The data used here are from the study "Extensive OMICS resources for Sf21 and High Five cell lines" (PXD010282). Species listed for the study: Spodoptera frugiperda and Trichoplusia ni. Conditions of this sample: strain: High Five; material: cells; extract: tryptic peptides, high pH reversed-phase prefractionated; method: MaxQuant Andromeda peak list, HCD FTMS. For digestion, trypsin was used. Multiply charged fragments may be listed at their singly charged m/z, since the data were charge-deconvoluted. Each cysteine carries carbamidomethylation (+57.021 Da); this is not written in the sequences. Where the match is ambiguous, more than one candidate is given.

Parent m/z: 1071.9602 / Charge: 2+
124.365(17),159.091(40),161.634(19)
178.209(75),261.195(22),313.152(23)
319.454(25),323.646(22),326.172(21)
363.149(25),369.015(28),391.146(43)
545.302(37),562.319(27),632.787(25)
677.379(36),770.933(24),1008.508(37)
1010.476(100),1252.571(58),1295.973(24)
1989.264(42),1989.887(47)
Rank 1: M[Oxidation]GWGSNNQNQGFEDQSTVK
Probability: 60%
Precursor neutral mass: 2141.906 Da
Peak assignments: 159.091 Imm-W, 363.149 a3, 391.146 b3, 545.302 y5-NH3, 562.319 y5, 1010.476 y9, 1252.571 y11